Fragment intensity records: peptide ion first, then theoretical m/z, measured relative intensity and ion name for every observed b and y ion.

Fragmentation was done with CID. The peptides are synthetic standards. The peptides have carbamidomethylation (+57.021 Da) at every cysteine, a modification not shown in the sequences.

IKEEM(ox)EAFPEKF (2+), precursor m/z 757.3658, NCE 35
[
m/z = 242.19, ab = 2.1, assignment = b2
m/z = 294.18, ab = 11.0, assignment = y2
m/z = 371.23, ab = 3.0, assignment = b3
m/z = 423.22, ab = 2.1, assignment = y3
m/z = 424.20, ab = 0.5, assignment = b7++
m/z = 434.22, ab = 0.4, assignment = y7++
m/z = 500.27, ab = 2.8, assignment = b4
m/z = 520.28, ab = 55.6, assignment = y4
m/z = 546.26, ab = 0.6, assignment = b9++
m/z = 572.26, ab = 1.2, assignment = y9++
m/z = 636.78, ab = 1.1, assignment = y10++
m/z = 647.31, ab = 3.3, assignment = b5
m/z = 667.34, ab = 16.2, assignment = y5
m/z = 674.83, ab = 6.5, assignment = b11++
m/z = 700.82, ab = 13.6, assignment = y11++
m/z = 738.38, ab = 9.3, assignment = y6
m/z = 776.35, ab = 4.8, assignment = b6
m/z = 847.39, ab = 14.8, assignment = b7
m/z = 867.42, ab = 4.2, assignment = y7
m/z = 994.46, ab = 100.0, assignment = b8
m/z = 1014.46, ab = 6.9, assignment = y8
m/z = 1091.51, ab = 3.5, assignment = b9
m/z = 1143.50, ab = 5.3, assignment = y9
m/z = 1220.55, ab = 27.9, assignment = b10
m/z = 1272.55, ab = 23.4, assignment = y10
m/z = 1348.65, ab = 0.9, assignment = b11
m/z = 1400.64, ab = 0.2, assignment = y11
]

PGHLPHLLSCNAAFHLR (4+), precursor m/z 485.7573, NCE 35
[
m/z = 155.08, ab = 2.8, assignment = b2
m/z = 175.12, ab = 3.8, assignment = y1
m/z = 203.12, ab = 1.2, assignment = b4++
m/z = 213.13, ab = 9.7, assignment = y3++
m/z = 215.13, ab = 3.5, assignment = y5+++
m/z = 238.81, ab = 0.3, assignment = y6+++
m/z = 251.48, ab = 4.3, assignment = b7+++
m/z = 276.82, ab = 1.8, assignment = y7+++
m/z = 286.67, ab = 17.7, assignment = y4++
m/z = 288.20, ab = 10.6, assignment = y2
m/z = 289.17, ab = 3.4, assignment = b8+++
m/z = 292.14, ab = 3.7, assignment = b3
m/z = 318.18, ab = 2.2, assignment = b9+++
m/z = 320.17, ab = 24.1, assignment = b6++
m/z = 322.19, ab = 6.5, assignment = y5++
m/z = 330.16, ab = 0.9, assignment = y8+++
m/z = 357.71, ab = 10.6, assignment = y6++
m/z = 359.17, ab = 4.6, assignment = y9+++
m/z = 376.71, ab = 43.8, assignment = b7++
m/z = 396.87, ab = 6.5, assignment = y10+++
m/z = 405.22, ab = 9.5, assignment = b4
m/z = 409.54, ab = 27.9, assignment = b11+++
m/z = 425.26, ab = 21.7, assignment = y3
m/z = 433.22, ab = 55.0, assignment = b12+++
m/z = 433.26, ab = 55.0, assignment = b8++
m/z = 434.56, ab = 6.1, assignment = y11+++
m/z = 456.90, ab = 18.4, assignment = b13+++
m/z = 476.77, ab = 100.0, assignment = b9++
m/z = 480.25, ab = 10.4, assignment = y12+++
m/z = 494.74, ab = 6.3, assignment = y8++
m/z = 502.28, ab = 1.8, assignment = b5
m/z = 505.92, ab = 0.3, assignment = b14+++
m/z = 512.60, ab = 12.0, assignment = y13+++
m/z = 538.26, ab = 23.9, assignment = y9++
m/z = 550.30, ab = 6.5, assignment = y14+++
m/z = 556.79, ab = 7.9, assignment = b10++
m/z = 572.33, ab = 93.5, assignment = y4
m/z = 589.30, ab = 8.0, assignment = b16+++
m/z = 594.80, ab = 43.2, assignment = y10++
m/z = 595.98, ab = 28.2, assignment = y15+++
m/z = 613.81, ab = 72.1, assignment = b11++
m/z = 614.99, ab = 52.7, assignment = y16+++
m/z = 639.34, ab = 13.2, assignment = b6
m/z = 643.37, ab = 67.6, assignment = y5
m/z = 649.33, ab = 44.6, assignment = b12++
m/z = 651.34, ab = 20.8, assignment = y11++
m/z = 684.85, ab = 29.1, assignment = b13++
m/z = 714.40, ab = 7.2, assignment = y6
m/z = 719.87, ab = 4.9, assignment = y12++
m/z = 752.42, ab = 1.4, assignment = b7
m/z = 758.38, ab = 4.3, assignment = b14++
m/z = 768.40, ab = 9.6, assignment = y13++
m/z = 826.91, ab = 0.3, assignment = b15++
m/z = 828.45, ab = 3.0, assignment = y7
m/z = 865.50, ab = 0.4, assignment = b8
m/z = 883.45, ab = 0.2, assignment = b16++
m/z = 893.47, ab = 0.4, assignment = y15++
m/z = 921.98, ab = 0.2, assignment = y16++
m/z = 952.54, ab = 0.5, assignment = b9
m/z = 1075.51, ab = 0.3, assignment = y9
]

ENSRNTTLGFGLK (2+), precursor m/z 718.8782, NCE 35
[
m/z = 244.09, ab = 4.8, assignment = b2
m/z = 260.20, ab = 17.2, assignment = y2
m/z = 317.22, ab = 39.7, assignment = y3
m/z = 331.12, ab = 0.4, assignment = b3
m/z = 368.22, ab = 1.0, assignment = y7++
m/z = 402.19, ab = 1.0, assignment = b7++
m/z = 464.29, ab = 25.8, assignment = y4
m/z = 487.23, ab = 16.9, assignment = b4
m/z = 487.24, ab = 16.9, assignment = b9++
m/z = 521.31, ab = 74.7, assignment = y5
m/z = 553.82, ab = 5.7, assignment = y10++
m/z = 560.77, ab = 3.0, assignment = b10++
m/z = 589.28, ab = 17.0, assignment = b11++
m/z = 597.34, ab = 16.7, assignment = y11++
m/z = 601.27, ab = 8.2, assignment = b5
m/z = 634.39, ab = 28.0, assignment = y6
m/z = 645.83, ab = 13.1, assignment = b12++
m/z = 654.36, ab = 100.0, assignment = y12++
m/z = 702.32, ab = 21.5, assignment = b6
m/z = 735.44, ab = 13.5, assignment = y7
m/z = 803.36, ab = 22.4, assignment = b7
m/z = 836.49, ab = 15.0, assignment = y8
m/z = 916.45, ab = 68.6, assignment = b8
m/z = 950.53, ab = 20.2, assignment = y9
m/z = 973.47, ab = 36.4, assignment = b9
m/z = 1106.63, ab = 3.4, assignment = y10
m/z = 1120.54, ab = 49.8, assignment = b10
m/z = 1177.56, ab = 62.9, assignment = b11
m/z = 1193.66, ab = 3.4, assignment = y11
m/z = 1290.64, ab = 83.0, assignment = b12
m/z = 1307.71, ab = 2.6, assignment = y12
]

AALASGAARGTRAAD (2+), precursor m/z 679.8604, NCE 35
[
m/z = 256.17, ab = 12.6, assignment = b3
m/z = 276.12, ab = 0.7, assignment = y3
m/z = 327.20, ab = 5.6, assignment = b4
m/z = 373.70, ab = 0.2, assignment = y7++
m/z = 385.22, ab = 1.4, assignment = b9++
m/z = 409.22, ab = 2.2, assignment = y8++
m/z = 414.23, ab = 3.9, assignment = b5
m/z = 432.22, ab = 6.5, assignment = y4
m/z = 444.74, ab = 1.7, assignment = y9++
m/z = 464.25, ab = 0.3, assignment = b11++
m/z = 471.26, ab = 6.5, assignment = b6
m/z = 473.25, ab = 7.2, assignment = y10++
m/z = 516.76, ab = 10.8, assignment = y11++
m/z = 533.27, ab = 13.6, assignment = y5
m/z = 542.29, ab = 78.6, assignment = b7
m/z = 542.30, ab = 78.6, assignment = b12++
m/z = 552.28, ab = 11.0, assignment = y12++
m/z = 577.82, ab = 37.9, assignment = b13++
m/z = 590.29, ab = 37.6, assignment = y6
m/z = 608.82, ab = 25.7, assignment = y13++
m/z = 613.33, ab = 100.0, assignment = b8
m/z = 613.34, ab = 100.0, assignment = b14++
m/z = 644.34, ab = 5.7, assignment = y14++
m/z = 746.39, ab = 1.5, assignment = y7
m/z = 769.43, ab = 19.1, assignment = b9
m/z = 817.43, ab = 1.6, assignment = y8
m/z = 826.45, ab = 2.7, assignment = b10
m/z = 927.50, ab = 8.3, assignment = b11
m/z = 945.49, ab = 5.7, assignment = y10
m/z = 1032.52, ab = 3.7, assignment = y11
m/z = 1083.60, ab = 0.9, assignment = b12
m/z = 1103.56, ab = 1.7, assignment = y12
]

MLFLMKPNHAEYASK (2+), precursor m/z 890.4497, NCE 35
[
m/z = 305.18, ab = 2.4, assignment = y3
m/z = 392.20, ab = 23.5, assignment = b3
m/z = 403.20, ab = 4.3, assignment = y7++
m/z = 431.24, ab = 0.8, assignment = b7++
m/z = 460.22, ab = 2.1, assignment = y8++
m/z = 468.25, ab = 7.7, assignment = y4
m/z = 488.26, ab = 4.8, assignment = b8++
m/z = 505.28, ab = 10.4, assignment = b4
m/z = 508.74, ab = 0.9, assignment = y9++
m/z = 556.79, ab = 0.7, assignment = b9++
m/z = 572.79, ab = 2.6, assignment = y10++
m/z = 592.31, ab = 1.8, assignment = b10++
m/z = 597.29, ab = 5.3, assignment = y5
m/z = 636.32, ab = 9.3, assignment = b5
m/z = 638.31, ab = 3.5, assignment = y11++
m/z = 656.83, ab = 3.1, assignment = b11++
m/z = 668.33, ab = 5.3, assignment = y6
m/z = 694.85, ab = 6.3, assignment = y12++
m/z = 738.36, ab = 6.9, assignment = b12++
m/z = 764.42, ab = 2.1, assignment = b6
m/z = 768.39, ab = 17.8, assignment = y13++
m/z = 773.88, ab = 9.3, assignment = b13++
m/z = 805.38, ab = 5.2, assignment = y7
m/z = 817.40, ab = 9.1, assignment = b14++
m/z = 824.93, ab = 4.0, assignment = y14++
m/z = 861.47, ab = 2.2, assignment = b7
m/z = 919.43, ab = 3.3, assignment = y8
m/z = 975.52, ab = 2.1, assignment = b8
m/z = 1016.48, ab = 100.0, assignment = y9
m/z = 1112.57, ab = 4.7, assignment = b9
m/z = 1144.57, ab = 29.1, assignment = y10
m/z = 1183.61, ab = 5.9, assignment = b10
m/z = 1275.61, ab = 19.2, assignment = y11
m/z = 1312.65, ab = 11.5, assignment = b11
m/z = 1388.70, ab = 4.0, assignment = y12
m/z = 1475.72, ab = 5.3, assignment = b12
m/z = 1535.77, ab = 2.2, assignment = y13
m/z = 1546.75, ab = 4.6, assignment = b13
m/z = 1633.79, ab = 0.8, assignment = b14
m/z = 1648.85, ab = 0.1, assignment = y14
]

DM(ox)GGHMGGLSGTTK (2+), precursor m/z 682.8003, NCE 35
[
m/z = 248.16, ab = 2.4, assignment = y2
m/z = 263.07, ab = 1.3, assignment = b2
m/z = 320.09, ab = 0.9, assignment = b3
m/z = 332.19, ab = 0.6, assignment = y7++
m/z = 349.21, ab = 3.0, assignment = y3
m/z = 360.70, ab = 0.4, assignment = y8++
m/z = 377.11, ab = 1.6, assignment = b4
m/z = 380.13, ab = 0.1, assignment = b8++
m/z = 406.23, ab = 5.8, assignment = y4
m/z = 426.22, ab = 0.2, assignment = y9++
m/z = 480.19, ab = 0.3, assignment = b10++
m/z = 493.26, ab = 13.3, assignment = y5
m/z = 494.75, ab = 9.8, assignment = y10++
m/z = 514.17, ab = 11.9, assignment = b5
m/z = 523.26, ab = 1.6, assignment = y11++
m/z = 551.77, ab = 21.8, assignment = y12++
m/z = 606.35, ab = 5.5, assignment = y6
m/z = 609.75, ab = 0.5, assignment = b13++
m/z = 625.29, ab = 100.0, assignment = y13++
m/z = 645.21, ab = 22.7, assignment = b6
m/z = 663.37, ab = 8.5, assignment = y7
m/z = 702.23, ab = 6.3, assignment = b7
m/z = 720.39, ab = 49.5, assignment = y8
m/z = 759.25, ab = 2.9, assignment = b8
m/z = 851.43, ab = 34.3, assignment = y9
m/z = 872.34, ab = 12.9, assignment = b9
m/z = 959.37, ab = 3.4, assignment = b10
m/z = 988.49, ab = 10.3, assignment = y10
m/z = 1016.39, ab = 2.7, assignment = b11
m/z = 1045.51, ab = 4.0, assignment = y11
m/z = 1102.53, ab = 18.7, assignment = y12
m/z = 1117.44, ab = 5.8, assignment = b12
m/z = 1218.49, ab = 4.0, assignment = b13
]

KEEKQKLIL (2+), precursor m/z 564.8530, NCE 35
[
m/z = 245.19, ab = 4.6, assignment = y2
m/z = 258.14, ab = 1.2, assignment = b2
m/z = 322.17, ab = 0.1, assignment = b5++
m/z = 358.27, ab = 0.6, assignment = y3
m/z = 386.22, ab = 1.5, assignment = b6++
m/z = 387.19, ab = 2.3, assignment = b3
m/z = 436.28, ab = 0.7, assignment = y7++
m/z = 442.76, ab = 8.1, assignment = b7++
m/z = 486.36, ab = 2.5, assignment = y4
m/z = 499.31, ab = 100.0, assignment = b8++
m/z = 500.81, ab = 3.2, assignment = y8++
m/z = 515.28, ab = 3.3, assignment = b4
m/z = 614.42, ab = 1.7, assignment = y5
m/z = 643.34, ab = 1.6, assignment = b5
m/z = 742.52, ab = 2.7, assignment = y6
m/z = 771.44, ab = 6.6, assignment = b6
m/z = 871.56, ab = 4.9, assignment = y7
m/z = 884.52, ab = 8.1, assignment = b7
m/z = 997.60, ab = 0.6, assignment = b8
m/z = 1000.60, ab = 5.4, assignment = y8
]